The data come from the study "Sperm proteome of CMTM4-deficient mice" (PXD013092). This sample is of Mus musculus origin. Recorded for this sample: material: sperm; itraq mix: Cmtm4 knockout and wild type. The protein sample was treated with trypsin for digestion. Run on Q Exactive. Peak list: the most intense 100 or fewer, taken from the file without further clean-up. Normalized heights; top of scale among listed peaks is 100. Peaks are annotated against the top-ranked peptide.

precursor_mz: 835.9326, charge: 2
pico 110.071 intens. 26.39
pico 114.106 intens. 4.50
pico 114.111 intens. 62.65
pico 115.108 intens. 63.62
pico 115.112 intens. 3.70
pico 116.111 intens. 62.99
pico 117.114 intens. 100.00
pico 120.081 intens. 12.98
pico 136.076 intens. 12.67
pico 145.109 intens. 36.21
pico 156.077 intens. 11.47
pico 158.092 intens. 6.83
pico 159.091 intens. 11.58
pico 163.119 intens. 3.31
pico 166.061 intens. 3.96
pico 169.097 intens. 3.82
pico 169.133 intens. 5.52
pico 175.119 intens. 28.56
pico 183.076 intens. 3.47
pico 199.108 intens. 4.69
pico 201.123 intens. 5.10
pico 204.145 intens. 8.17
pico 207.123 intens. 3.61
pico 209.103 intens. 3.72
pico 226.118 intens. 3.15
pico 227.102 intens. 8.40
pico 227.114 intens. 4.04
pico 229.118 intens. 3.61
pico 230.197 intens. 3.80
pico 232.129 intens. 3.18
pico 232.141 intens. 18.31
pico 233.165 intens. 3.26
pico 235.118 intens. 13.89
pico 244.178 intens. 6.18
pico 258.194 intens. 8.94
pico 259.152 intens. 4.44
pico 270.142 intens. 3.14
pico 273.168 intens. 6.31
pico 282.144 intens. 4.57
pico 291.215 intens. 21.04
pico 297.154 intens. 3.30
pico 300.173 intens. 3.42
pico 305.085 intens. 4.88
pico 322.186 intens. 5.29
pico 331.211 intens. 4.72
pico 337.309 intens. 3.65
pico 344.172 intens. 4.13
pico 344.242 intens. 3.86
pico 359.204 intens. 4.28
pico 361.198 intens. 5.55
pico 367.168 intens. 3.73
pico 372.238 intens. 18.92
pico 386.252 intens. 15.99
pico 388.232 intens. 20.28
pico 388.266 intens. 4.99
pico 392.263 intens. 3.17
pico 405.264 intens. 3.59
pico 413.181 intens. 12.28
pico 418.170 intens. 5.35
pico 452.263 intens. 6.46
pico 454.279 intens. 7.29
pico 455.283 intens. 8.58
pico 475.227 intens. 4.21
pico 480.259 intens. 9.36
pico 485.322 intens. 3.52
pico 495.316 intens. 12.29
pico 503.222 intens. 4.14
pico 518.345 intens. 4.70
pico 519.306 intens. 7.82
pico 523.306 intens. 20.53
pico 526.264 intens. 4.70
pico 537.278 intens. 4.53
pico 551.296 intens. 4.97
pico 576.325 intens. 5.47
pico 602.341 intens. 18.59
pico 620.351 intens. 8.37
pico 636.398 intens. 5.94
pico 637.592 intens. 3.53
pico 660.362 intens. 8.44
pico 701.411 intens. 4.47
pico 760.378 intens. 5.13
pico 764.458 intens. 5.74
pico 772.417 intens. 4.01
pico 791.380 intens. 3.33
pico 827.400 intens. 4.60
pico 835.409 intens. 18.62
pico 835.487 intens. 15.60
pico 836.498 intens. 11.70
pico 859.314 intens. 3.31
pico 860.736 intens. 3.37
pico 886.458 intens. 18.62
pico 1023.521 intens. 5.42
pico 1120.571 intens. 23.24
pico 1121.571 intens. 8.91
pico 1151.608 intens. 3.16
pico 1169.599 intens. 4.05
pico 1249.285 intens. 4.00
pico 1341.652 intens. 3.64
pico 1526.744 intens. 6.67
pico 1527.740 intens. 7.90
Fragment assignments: y1 = 175.119, y2 = 361.198, y4 = 660.362, y6 = 886.458, y7 = 1023.521, y8 = 1120.571, b1 = 232.141, b2 = 331.211, b3 = 388.232, b4 = 551.296, y1-NH3 = 158.092, y2-NH3 = 344.172, a1 = 204.145, PEW internal = 413.181, PEWI internal = 526.264, PHPEWI internal = 760.378, H immonium = 110.071, Y immonium = 136.076, W immonium = 159.091, cleaved tag = 145.109, reporter ion = 114.106, reporter ion = 114.111, reporter ion = 115.108, reporter ion = 115.112, reporter ion = 116.111, reporter ion = 117.114, y8 isotope = 1121.571
Peptide: [iTRAQ4plex]-SVGYPHPEWIWR - 99%
Mass error: +1.2 ppm
Matched intensity: 54%
Cleavages seen: 9 of 11
Measured neutral mass: 1669.851 Da
Stretches of unproven order: P7-E8, W9-I10